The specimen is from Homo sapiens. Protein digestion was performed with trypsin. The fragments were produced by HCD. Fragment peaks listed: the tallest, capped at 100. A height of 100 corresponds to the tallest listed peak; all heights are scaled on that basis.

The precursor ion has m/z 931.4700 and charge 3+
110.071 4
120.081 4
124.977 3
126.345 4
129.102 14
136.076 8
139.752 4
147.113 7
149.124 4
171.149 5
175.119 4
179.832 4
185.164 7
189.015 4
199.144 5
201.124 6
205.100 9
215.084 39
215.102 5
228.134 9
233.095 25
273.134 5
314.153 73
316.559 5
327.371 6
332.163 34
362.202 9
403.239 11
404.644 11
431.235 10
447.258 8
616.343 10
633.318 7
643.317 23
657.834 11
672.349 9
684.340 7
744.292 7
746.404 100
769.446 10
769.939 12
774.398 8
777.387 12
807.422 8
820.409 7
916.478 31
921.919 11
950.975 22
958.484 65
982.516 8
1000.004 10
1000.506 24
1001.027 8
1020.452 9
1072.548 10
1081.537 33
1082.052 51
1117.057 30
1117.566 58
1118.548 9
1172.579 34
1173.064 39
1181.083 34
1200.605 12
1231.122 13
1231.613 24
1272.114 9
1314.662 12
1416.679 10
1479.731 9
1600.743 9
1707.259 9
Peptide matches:
1. MTVVQAYVGDVHYKEIPDPSSINTK as its M+1 isotope | fairly confident
Mods: none; Calculated mass: 2790.3898 Da; Share of listed intensity explained: 58%; Cleavages seen: 11 of 24; From protein: Plasma membrane calcium-transporting ATPase 2 (ATP2B2, Q01814); Protein positions: 509-533; Order not shown by the fragments: M1-T2, V8-K14, E15-I16, P17-D18, P19-I22, N23-T24
Annotated peaks: y7 746.40, b3-H2O 314.15, y9 958.48, y20++ M+1 1117.57, b2-H2O 215.08, y21-NH3++ 1172.58, y21++ 1181.08, b3 332.16, y19++ 1081.54, y20++ 1117.06, b2 233.10, y18++ M+1 1000.51, y1-H2O 129.10, y11 1200.61, a4 403.24, y19-H2O++ 1072.55, y18++ 1000.00, b4 431.24, int VQ 228.13, a2 205.10, y3 362.20, imm Y 136.08, y1 147.11, int TV 201.12, int VV 199.14, int VV-CO 171.15, int DV 215.10, imm H 110.07